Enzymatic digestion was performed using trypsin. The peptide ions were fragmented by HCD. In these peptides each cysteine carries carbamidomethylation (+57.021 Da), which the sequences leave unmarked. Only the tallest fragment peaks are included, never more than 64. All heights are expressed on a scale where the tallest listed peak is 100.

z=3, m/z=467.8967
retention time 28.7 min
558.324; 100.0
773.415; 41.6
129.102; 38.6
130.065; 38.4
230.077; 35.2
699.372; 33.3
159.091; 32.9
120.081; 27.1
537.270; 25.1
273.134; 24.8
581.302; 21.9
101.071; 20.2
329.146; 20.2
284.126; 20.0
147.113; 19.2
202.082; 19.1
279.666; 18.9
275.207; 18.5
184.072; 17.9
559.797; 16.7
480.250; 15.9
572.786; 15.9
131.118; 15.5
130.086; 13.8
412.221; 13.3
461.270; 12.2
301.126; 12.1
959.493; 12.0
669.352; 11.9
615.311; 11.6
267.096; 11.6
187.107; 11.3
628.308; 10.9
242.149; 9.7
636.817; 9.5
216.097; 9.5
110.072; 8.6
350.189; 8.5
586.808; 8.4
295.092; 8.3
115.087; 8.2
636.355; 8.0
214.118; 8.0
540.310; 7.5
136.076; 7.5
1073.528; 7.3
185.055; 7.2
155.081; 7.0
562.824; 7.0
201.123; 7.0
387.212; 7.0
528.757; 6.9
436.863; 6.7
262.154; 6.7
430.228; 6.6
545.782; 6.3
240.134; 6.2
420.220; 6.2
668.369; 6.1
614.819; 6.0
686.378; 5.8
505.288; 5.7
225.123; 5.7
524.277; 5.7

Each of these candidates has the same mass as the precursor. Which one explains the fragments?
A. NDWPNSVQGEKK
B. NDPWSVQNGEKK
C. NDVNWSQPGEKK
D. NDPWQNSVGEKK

Result: C, NDVNWSQPGEKK. Count the b and y ions that match: 5 for A, 5 for B, 15 for C and 5 for D.

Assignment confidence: high
Peak annotations:
y5: 558.32
y7: 773.42
y1-H2O: 129.10
b2: 230.08
immonium W: 159.09
y9++: 537.27
internal-NW-CO: 273.13
immonium Q: 101.07
b3: 329.15
internal-PGE: 284.13
y1: 147.11
a2: 202.08
y5++: 279.67
y2: 275.21
y8++: 480.25
y1-NH3: 130.09
internal-PGEK: 412.22
y4: 461.27
internal-NW: 301.13
y8: 959.49
y6-NH3: 669.35
internal-SQ: 216.10
y10++: 586.81
internal-VN: 214.12
y5-H2O: 540.31
y9: 1073.53
internal-PG: 155.08
y7++: 387.21
y9-NH3++: 528.76
y6-H2O: 668.37
y6: 686.38